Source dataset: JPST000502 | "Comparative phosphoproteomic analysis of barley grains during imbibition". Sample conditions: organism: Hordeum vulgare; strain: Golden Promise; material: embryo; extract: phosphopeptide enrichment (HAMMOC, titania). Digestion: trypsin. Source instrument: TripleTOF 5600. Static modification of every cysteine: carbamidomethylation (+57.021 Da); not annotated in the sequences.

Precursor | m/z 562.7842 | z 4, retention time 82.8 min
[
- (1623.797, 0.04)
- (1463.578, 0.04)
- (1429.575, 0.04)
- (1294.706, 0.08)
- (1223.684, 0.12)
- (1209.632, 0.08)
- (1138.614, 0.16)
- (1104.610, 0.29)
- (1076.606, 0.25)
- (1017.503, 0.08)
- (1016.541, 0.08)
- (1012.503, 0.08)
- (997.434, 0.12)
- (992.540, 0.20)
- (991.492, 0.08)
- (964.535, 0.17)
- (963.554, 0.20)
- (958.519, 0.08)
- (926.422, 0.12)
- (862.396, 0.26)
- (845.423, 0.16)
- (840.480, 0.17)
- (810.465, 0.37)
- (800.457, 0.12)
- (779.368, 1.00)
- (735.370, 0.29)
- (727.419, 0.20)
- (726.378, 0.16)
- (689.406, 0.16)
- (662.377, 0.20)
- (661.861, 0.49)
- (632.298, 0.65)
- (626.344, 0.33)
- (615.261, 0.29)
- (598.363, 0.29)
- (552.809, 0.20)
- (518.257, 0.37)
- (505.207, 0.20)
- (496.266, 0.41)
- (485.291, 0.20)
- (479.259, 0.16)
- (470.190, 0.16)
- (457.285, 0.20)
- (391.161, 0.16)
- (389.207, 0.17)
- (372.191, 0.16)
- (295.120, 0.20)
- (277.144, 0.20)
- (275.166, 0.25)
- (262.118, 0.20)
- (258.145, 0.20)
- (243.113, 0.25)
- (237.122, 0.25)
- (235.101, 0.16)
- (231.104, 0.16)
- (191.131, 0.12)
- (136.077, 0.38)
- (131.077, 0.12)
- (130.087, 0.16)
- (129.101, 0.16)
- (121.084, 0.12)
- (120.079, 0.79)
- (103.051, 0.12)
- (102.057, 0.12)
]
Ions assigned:
y2 275.166
y3 389.207
y4 518.257
y5 632.298
y6 779.368
y7 926.422
y8 997.434
b4 485.291
b5 598.363
b6 727.419
b8 2+ 496.266
b9 1104.610
b9 2+ 552.809
b10 2+ 626.344
b11 2+ 661.861
b12 2+ 735.370
y1-H2O 129.101
y1-NH3 130.087
y2-NH3 258.145
y3-NH3 372.191
y5-NH3 615.261
b12-H2O 2+ 726.378
a9 1076.606
int FN 262.118
int FNE 391.161
int FNEN 505.207
imm E 102.057
imm F 120.079
imm Y 136.077
imm F isotope 121.084
Putative peptide: KREALETYIFAM[+15.9949]FNENQK
Estimated confidence: near certain, 99%
Matched intensity: 63%
Cleavages seen: 12 of 17
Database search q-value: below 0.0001
Measured neutral mass: 2247.108 Da